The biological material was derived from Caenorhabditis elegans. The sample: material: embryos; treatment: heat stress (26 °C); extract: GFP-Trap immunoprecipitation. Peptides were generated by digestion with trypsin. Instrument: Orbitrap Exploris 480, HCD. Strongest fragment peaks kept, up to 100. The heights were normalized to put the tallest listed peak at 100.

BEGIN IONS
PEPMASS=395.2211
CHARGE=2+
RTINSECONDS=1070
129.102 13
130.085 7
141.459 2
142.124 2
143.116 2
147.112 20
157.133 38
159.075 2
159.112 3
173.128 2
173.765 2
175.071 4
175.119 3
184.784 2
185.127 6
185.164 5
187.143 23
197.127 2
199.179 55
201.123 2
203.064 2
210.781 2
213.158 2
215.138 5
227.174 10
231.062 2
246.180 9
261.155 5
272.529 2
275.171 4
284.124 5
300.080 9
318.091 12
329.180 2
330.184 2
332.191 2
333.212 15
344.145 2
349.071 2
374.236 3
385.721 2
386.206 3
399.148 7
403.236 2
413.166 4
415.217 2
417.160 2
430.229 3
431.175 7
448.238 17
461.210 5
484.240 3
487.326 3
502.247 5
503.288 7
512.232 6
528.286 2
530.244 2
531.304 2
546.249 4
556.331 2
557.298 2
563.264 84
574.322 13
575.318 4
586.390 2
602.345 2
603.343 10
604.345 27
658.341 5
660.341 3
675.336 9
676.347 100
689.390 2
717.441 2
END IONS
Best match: ILDDSVK, probability 0.99
Chemical formula: C34H60N8O13
Precursor error: -0.4 ppm
Protein's organism: Caenorhabditis elegans
Explained peaks: y1 at 147.11, y2 at 246.18, y3 at 333.21, y4 at 448.24, y5 at 563.26, y6 at 676.35, b2 at 227.17, y1-H2O at 129.10, y1-NH3 at 130.09, y4-H2O at 430.23, y6-H2O at 658.34, a2 at 199.18, internal-DS-CO at 175.07, internal-DS at 203.06, internal-DD at 231.06, internal-DDS-H2O at 300.08, internal-DDS at 318.09, internal-LDD at 344.15, internal-DDSV at 417.16, internal-LDDS at 431.18